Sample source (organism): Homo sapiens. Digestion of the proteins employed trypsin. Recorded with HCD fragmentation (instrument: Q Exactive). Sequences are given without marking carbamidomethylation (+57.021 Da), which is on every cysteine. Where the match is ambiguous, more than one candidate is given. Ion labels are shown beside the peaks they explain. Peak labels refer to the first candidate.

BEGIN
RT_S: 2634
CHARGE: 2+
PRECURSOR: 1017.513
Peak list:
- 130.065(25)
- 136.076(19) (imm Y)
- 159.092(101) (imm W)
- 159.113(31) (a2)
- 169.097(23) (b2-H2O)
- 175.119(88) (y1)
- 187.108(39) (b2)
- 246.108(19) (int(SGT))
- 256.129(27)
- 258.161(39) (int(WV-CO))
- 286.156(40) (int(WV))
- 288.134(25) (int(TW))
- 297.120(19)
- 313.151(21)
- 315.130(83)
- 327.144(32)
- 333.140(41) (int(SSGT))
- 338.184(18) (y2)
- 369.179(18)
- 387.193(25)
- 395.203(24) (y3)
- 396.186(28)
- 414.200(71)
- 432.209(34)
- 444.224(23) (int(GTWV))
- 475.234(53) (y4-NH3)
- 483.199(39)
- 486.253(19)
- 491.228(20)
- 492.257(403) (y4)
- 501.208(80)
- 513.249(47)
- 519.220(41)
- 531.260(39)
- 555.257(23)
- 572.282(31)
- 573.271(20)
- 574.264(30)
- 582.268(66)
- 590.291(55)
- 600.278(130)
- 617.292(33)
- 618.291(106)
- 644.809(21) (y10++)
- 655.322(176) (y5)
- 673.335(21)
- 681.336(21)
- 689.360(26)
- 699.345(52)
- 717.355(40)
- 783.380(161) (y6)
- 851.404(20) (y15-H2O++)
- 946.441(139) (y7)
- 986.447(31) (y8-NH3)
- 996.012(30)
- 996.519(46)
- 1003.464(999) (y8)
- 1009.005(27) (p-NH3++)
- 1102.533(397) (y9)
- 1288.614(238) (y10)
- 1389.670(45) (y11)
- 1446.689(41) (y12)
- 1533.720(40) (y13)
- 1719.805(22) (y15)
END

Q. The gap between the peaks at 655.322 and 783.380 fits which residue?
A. Spacing 128.058 -> glutamine (Q), residue mass 128.059.

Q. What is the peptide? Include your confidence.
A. SVKVSSGTWVGYQYPGYR
Posterior probability: 0.99

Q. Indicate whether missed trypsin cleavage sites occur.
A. 1 (after K3).